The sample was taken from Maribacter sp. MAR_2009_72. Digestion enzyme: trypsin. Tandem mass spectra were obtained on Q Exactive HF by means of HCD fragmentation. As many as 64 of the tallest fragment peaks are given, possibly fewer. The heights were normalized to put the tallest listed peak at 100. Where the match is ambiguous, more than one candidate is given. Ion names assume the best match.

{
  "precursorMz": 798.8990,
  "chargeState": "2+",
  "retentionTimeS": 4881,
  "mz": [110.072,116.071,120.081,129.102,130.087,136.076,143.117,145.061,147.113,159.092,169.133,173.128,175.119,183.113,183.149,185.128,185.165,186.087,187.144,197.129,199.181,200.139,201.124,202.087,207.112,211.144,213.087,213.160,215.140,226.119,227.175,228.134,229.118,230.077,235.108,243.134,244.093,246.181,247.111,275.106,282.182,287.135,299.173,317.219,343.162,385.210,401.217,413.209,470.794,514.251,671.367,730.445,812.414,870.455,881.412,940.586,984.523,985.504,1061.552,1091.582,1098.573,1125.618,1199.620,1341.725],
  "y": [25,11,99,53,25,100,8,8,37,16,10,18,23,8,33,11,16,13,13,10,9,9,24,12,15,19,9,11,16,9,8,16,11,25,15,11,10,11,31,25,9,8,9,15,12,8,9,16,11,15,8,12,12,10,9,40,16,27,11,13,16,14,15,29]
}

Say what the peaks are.
m/z 147.113: y1 +K
m/z 246.181: y2 +V
m/z 317.219: y3 +A
m/z 870.455: y7
m/z 985.504: y8 +D
m/z 1098.573: y9 +L
m/z 1199.620: y10 +T
m/z 235.108: b2 +FS
m/z 129.102: y1-H2O
m/z 130.087: y1-NH3
m/z 207.112: a2
m/z 299.173: NIA internal
m/z 120.081: imm. F
m/z 136.076: imm. Y

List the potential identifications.
FSYTLDYYNIAVK
Estimated probability: 0.99